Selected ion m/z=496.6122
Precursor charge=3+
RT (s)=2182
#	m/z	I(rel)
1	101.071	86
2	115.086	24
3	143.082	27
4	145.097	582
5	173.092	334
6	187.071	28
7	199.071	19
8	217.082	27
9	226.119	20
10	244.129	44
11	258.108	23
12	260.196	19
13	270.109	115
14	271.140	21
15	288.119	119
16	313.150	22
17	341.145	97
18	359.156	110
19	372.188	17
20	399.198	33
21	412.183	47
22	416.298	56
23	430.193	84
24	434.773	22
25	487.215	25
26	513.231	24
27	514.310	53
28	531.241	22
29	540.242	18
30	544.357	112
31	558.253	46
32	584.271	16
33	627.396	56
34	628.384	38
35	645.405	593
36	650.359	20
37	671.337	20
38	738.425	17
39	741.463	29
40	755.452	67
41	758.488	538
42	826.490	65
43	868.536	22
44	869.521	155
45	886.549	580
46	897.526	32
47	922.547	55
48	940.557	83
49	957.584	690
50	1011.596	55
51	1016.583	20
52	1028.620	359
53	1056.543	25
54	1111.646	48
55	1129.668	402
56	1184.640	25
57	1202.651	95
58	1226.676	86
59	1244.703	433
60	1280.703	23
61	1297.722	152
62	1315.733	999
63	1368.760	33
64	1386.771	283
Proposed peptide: TAADTAAQITQRKL (prob. 99%)
Molecular formula: C62H110N20O22
Intensity explained: 91%
Backbone bonds with an ion: 12 of 13
Protein's organism: Homo sapiens
Neutral mass: 1486.815 Da
Stretches of unproven order: K13-L14
Peaks accounted for:
- y12, 1315.733
- y8, 957.584
- y5, 645.405
- a2, 145.097
- y7, 886.549
- y6, 758.488
- y11, 1244.703
- y10, 1129.668
- y9, 1028.620
- b2, 173.092
- y13, 1386.771
- y7-NH3, 869.521
- y12-H2O, 1297.722
- internal-ADT, 288.119
- internal-ADT-H2O, 270.109
- y4, 544.357
- b4, 359.156
- b4-H2O, 341.145
- imm. Q, 101.071
- y11-H2O, 1226.676
- y8-NH3, 940.557
- y3, 416.298
- y5-H2O, 627.396
- y9-NH3, 1011.596
- internal-TQRK, 514.310
- b3, 244.129
- y5-NH3, 628.384
- y13-H2O, 1368.760
- y6-NH3, 741.463
- internal-AD, 187.071
- internal-AA, 143.082
- internal-DT, 217.082
- b6-H2O, 513.231
- internal-AA-CO, 115.086
- internal-AAD, 258.108
- y7-H2O, 868.536
- y7-H2O 2+, 434.773
- b6, 531.241
- internal-AAQ, 271.140
- b3-H2O, 226.119
- internal-DT-H2O, 199.071
- y2, 260.196
- internal-TAAQ, 372.188
- b7-H2O, 584.271

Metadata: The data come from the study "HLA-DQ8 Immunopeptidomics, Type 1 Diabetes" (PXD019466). The sample was prepared from Homo sapiens. Experimental condition: material: B lymphoblastoid cells (EBV-transformed), HLA-DQ8 immunopurified peptides; extract: anti-HLA-DQ immunoaffinity, acid elution. There was no protease digestion in this experiment. Spectra were acquired on Orbitrap Fusion.